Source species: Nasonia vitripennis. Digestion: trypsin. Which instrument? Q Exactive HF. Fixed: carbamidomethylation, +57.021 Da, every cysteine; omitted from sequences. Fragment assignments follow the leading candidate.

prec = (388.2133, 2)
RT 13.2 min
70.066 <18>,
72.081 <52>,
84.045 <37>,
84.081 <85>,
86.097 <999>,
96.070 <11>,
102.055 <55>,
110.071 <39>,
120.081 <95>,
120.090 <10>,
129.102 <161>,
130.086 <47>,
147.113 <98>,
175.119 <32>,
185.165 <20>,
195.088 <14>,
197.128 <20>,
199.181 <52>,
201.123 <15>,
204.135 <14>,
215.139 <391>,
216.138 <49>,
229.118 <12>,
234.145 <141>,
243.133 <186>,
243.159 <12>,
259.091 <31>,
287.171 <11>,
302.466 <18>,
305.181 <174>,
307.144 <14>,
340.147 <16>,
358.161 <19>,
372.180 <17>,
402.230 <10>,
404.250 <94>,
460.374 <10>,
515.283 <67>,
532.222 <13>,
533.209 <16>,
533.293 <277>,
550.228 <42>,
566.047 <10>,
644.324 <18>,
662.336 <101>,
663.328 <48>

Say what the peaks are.
72.081 [immonium V], 84.045 [immonium E-18], 84.081 [immonium K-17], 86.097 [immonium L/I], 102.055 [immonium E], 129.102 [y1-18], 130.086 [y1-17], 147.113 [y1], 201.123 [internal EV-28], 215.139 [a2], 229.118 [internal EV], 234.145 [y2], 243.133 [b2], 259.091 [internal EE], 287.171 [y3-18], 305.181 [y3], 358.161 [internal EEV], 372.180 [b3], 404.250 [y4], 515.283 [y5-18], 533.293 [y5], 644.324 [y6-18], 662.336 [y6]

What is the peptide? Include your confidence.
LEEVASK
Confidence: good

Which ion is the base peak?
m/z 86.097 = immonium L/I; the immonium ion of leucine or isoleucine.

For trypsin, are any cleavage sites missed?
No site was missed.

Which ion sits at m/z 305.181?
m/z: 305.181 | Ion: y3 | Description: the last 3 residues (ASK), charge 1+

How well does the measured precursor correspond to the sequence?
The expected m/z is 388.2134, making the error -0.4 ppm.